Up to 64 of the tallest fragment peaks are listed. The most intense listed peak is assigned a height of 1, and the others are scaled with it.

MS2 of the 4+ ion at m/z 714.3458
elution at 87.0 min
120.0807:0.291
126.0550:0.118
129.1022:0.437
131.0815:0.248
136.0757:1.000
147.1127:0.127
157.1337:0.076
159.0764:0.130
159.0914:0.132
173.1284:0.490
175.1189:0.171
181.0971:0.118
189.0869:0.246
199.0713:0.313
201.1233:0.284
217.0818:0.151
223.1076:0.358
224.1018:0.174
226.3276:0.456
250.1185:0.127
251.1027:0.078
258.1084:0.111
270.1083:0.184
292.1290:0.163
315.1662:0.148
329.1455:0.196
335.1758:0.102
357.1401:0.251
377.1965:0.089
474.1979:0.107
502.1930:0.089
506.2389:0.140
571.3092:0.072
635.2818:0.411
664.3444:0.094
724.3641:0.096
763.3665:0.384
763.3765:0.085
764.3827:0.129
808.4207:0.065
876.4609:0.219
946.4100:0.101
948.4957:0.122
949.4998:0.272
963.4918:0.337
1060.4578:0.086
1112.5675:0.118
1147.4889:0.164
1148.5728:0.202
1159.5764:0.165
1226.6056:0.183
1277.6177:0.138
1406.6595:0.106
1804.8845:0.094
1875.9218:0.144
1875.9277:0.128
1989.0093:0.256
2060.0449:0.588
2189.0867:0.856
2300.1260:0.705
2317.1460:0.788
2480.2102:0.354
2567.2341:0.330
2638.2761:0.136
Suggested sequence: ESASYQEALARLEEEGQSLKEEMAR (99%)
Chemical formula: C118H192N34O46S; Error: +3.2 ppm; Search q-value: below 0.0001; Protein match: Glial fibrillary acidic protein (Gfap, P47819); Protein's organism: Rattus norvegicus; Precursor neutral mass: 2853.354 Da
Explained peaks:
- 131.0815: int. SA-CO
- 136.0757: imm(Y)
- 159.0764: int. SA
- 173.1284: int. SL-CO
- 175.1189: y1
- 189.0869: a2
- 199.0713: b2-H2O
- 201.1233: int. SL
- 217.0818: b2
- 223.1076: int. SY-CO
- 251.1027: int. SY
- 258.1084: int. QE
- 270.1083: b3-H2O
- 292.1290: int. YQ
- 329.1455: int. QEA
- 357.1401: b4-H2O
- 377.1965: y3
- 506.2389: y4
- 635.2818: y5
- 763.3765: y6
- 876.4609: y7
- 963.4918: y8
- 1148.5728: y10
- 1277.6177: y11
- 1406.6595: y12
- 1804.8845: y15
- 1875.9218: y16
- 1989.0093: y17
- 2060.0449: y18
- 2189.0867: y19
- 2300.1260: y20-NH3
- 2317.1460: y20
- 2480.2102: y21
- 2567.2341: y22
- 2638.2761: y23

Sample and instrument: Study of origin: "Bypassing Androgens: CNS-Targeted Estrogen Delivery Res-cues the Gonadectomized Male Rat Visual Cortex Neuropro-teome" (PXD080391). The analysed material came from Rattus norvegicus. Experimental condition: strain: Brown Norway; material: visual cortex; treatment: orchiectomy. Digestion was done with trypsin. The peptides were measured on Orbitrap Exploris 480.